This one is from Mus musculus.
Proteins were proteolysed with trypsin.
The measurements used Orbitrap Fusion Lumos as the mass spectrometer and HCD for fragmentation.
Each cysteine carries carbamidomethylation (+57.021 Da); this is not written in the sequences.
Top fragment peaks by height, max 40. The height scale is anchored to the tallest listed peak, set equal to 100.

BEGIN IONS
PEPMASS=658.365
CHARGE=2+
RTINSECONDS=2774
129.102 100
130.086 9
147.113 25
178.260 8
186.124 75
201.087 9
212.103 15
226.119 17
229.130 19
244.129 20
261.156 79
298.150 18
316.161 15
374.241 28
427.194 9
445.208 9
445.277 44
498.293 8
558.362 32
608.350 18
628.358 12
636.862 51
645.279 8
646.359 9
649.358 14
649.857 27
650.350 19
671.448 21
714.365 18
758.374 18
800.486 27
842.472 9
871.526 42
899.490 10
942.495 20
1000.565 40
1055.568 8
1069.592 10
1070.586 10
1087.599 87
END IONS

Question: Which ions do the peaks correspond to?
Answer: 129.102 [y1-H2O] | 1087.599 [y10] | 261.156 [y2] | 445.277 [y4] | 871.526 [y8] | 1000.565 [y9] | 558.362 [y5] | 374.241 [y3] | 649.857 [p-NH3++] | 800.486 [y7] | 147.113 [y1] | 671.448 [y6] | 244.129 [y2-NH3] | 942.495 [b9] | 229.130 [b2] | 298.150 [b3-H2O] | 758.374 [b7] | 608.350 [y11++] | 316.161 [b3] | 212.103 [b2-NH3] | 649.358 [p-H2O++] | 1070.586 [y10-NH3] | 1069.592 [y10-H2O] | 201.087 [EA internal] | 445.208 [b4] | 130.086 [y1-NH3] | 427.194 [b4-H2O] | 645.279 [b6] | 1055.568 [b10]

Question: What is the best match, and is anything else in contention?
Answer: [Carbamyl]-GKSEAEILAINK (confidence 0.85)

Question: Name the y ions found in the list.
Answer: y1, y2, y3, y4, y5, y6, y7, y8, y9, y10 and y11.

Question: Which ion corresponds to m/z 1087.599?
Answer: mz=1087.599; ion=y10; description=the last 10 residues (SEAEILAINK), charge 1+

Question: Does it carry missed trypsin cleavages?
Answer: 1 missed, following K2.